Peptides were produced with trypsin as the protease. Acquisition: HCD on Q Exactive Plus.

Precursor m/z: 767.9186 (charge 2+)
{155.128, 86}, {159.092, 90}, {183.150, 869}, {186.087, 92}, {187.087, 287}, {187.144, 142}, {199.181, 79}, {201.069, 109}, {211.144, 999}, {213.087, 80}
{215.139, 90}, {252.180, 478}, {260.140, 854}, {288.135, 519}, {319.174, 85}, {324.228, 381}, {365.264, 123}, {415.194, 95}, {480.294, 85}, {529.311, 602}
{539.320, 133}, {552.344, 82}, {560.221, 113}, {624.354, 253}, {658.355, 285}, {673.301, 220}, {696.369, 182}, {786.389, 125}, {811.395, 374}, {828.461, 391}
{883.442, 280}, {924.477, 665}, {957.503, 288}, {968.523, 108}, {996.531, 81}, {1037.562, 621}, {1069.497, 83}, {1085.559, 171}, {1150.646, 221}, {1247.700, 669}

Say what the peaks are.
211.144	int PL
183.150	int PL-CO
260.140	a2
1247.700	y11
924.477	y8
1037.562	y9
288.135	b2
252.180	y2
324.228	int PLI
811.395	y7
624.354	y11++
1150.646	y10
696.369	y6
365.264	y3
159.092	immonium W
155.128	y1
480.294	y4
552.344	int PLILD

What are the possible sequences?
TWPLILDTDDLPK[Label:13C(6)15N(2)]
Probability: 99%

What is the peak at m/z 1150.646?
The peak at m/z 1150.646 comes from y10, that is, the last 10 residues (LILDTDDLPK), charge 1+.

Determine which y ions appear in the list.
y1, y2, y3, y4, y6, y7, y8, y9, y10 and y11.

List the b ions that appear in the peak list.
b2.

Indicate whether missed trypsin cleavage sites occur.
None were missed.